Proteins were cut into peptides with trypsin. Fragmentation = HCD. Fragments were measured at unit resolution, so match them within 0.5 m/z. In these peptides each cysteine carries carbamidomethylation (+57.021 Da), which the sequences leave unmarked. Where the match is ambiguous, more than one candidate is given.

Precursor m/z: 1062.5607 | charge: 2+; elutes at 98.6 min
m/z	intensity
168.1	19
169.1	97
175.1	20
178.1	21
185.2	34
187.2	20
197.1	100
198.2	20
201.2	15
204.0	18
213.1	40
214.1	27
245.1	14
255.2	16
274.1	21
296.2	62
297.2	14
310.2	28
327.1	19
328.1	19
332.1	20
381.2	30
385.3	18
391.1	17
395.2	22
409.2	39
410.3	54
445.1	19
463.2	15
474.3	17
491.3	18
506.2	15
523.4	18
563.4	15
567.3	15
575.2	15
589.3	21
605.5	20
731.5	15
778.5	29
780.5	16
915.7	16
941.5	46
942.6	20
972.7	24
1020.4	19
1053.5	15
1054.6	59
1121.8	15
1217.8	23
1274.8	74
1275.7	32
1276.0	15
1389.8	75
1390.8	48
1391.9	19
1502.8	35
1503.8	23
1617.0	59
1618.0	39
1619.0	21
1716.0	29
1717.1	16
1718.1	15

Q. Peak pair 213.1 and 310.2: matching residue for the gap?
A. Gap 97.1: proline (P), residue mass 97.1.

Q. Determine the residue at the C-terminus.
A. It is arginine (R).

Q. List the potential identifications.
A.
#1 VLPVVNIDGYIYTWTTNR, probability 99%

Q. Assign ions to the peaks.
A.
y11: 1389.8
y10: 1274.8
y8: 1054.6
y13: 1617.0
y11 M+1: 1390.8
y7: 941.5
b2: 213.1
y13 M+1: 1618.0
b4: 409.2
y12: 1502.8
a2: 185.2
y10 M+1: 1275.7
y6: 778.5
y14: 1716.0
b3: 310.2
y12 M+1: 1503.8
y9: 1217.8
y1: 175.1
b6-NH3: 605.5
y7 M+1: 942.6
y4: 491.3
y4-NH3: 474.3
y14 M+1: 1717.1

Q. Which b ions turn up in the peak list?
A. b2, b3 and b4.